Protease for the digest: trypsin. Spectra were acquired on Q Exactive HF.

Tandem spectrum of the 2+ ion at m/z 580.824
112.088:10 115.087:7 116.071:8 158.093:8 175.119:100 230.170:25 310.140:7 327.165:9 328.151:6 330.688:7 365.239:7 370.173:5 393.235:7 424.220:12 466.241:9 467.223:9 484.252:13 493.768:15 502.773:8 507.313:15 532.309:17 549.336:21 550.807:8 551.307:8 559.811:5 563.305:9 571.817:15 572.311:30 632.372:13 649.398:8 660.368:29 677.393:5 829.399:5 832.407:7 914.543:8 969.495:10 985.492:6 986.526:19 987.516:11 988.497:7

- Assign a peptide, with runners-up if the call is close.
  {"[TMT6plex]-YRQPPDR": 0.95}

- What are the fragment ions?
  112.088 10 immonium R-NH3
115.087 7 ?
116.071 8 ?
158.093 8 y1-NH3
175.119 100 y1
230.170 25 cleaved tag
310.140 7 PPD internal
327.165 9 ?
328.151 6 ?
330.688 7 ?
365.239 7 a1
370.173 5 y3-NH3
393.235 7 b1
424.220 12 ?
466.241 9 y4-H2O
467.223 9 y4-NH3
484.252 13 y4
493.768 15 b6++
502.773 8 ?
507.313 15 ?
532.309 17 b2-NH3
549.336 21 b2
550.807 8 ?
551.307 8 ?
559.811 5 ?
563.305 9 ?
571.817 15 p-H2O++
572.311 30 p-NH3++
632.372 13 ?
649.398 8 a3
660.368 29 b3-NH3
677.393 5 b3
829.399 5 ?
832.407 7 ?
914.543 8 ?
969.495 10 b6-NH3
985.492 6 ?
986.526 19 b6
987.516 11 ?
988.497 7 ?

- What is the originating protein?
  Nebulin (Neb, A0A571BF58), residues 2442 to 2448.

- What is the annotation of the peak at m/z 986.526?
  That's b6 at m/z 986.526, in other words the first 6 residues (YRQPPD), charge 1+.